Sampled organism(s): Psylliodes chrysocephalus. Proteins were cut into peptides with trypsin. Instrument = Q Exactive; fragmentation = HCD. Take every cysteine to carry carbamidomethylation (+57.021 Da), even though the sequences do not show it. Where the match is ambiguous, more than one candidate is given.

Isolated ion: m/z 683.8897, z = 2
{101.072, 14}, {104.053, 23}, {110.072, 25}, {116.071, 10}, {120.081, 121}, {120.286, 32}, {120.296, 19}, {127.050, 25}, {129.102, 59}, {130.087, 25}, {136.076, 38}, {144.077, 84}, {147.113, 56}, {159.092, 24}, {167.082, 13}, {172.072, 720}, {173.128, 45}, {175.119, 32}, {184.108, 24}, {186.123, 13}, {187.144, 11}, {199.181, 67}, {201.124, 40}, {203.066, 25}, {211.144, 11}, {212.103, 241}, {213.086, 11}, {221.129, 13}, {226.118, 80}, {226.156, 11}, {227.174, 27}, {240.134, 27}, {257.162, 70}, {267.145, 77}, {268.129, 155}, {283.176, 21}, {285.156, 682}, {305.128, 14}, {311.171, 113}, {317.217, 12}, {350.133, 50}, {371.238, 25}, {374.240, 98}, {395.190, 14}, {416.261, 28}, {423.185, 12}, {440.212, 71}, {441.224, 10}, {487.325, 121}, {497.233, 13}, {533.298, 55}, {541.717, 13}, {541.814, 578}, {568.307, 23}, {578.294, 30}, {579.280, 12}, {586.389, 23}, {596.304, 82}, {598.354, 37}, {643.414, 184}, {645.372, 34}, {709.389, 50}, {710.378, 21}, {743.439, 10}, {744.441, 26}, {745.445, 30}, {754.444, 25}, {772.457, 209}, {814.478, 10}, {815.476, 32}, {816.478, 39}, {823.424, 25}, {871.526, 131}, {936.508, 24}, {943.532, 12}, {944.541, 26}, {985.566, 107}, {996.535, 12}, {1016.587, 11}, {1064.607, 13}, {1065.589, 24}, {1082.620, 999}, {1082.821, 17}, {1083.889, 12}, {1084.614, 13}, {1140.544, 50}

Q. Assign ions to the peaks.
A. y1 = 147.113; y3 = 317.217; y4 = 374.240; y5 = 487.325; y6 = 586.389; y7 = 643.414; y8 = 772.457; y9 = 871.526; y10 = 985.566; y11 = 1082.620; y11 2+ = 541.814; y12 2+ = 598.354; b2 = 172.072; b3 = 285.156; y1-H2O = 129.102; y1-NH3 = 130.087; y8-H2O = 754.444; y11-H2O = 1064.607; y11-NH3 = 1065.589; y11-NH3 2+ = 533.298; b3-H2O = 267.145; b3-NH3 = 268.129; b6-NH3 = 578.294; a2 = 144.077; a3 = 257.162; internal PN-CO = 184.108; internal LP = 211.144; internal PN = 212.103; internal PNV = 311.171; internal PNVE = 440.212; internal PNVEG = 497.233; internal PNVEGV = 596.304

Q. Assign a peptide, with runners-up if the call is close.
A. NGLPNVEGVIGGLK (99%)

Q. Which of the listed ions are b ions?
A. b2 and b3.

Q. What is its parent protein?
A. Apolipophorin (PSYICH_LOCUS3168, A0A9P0CET2), residues 2662 to 2675.

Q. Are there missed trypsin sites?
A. There are none.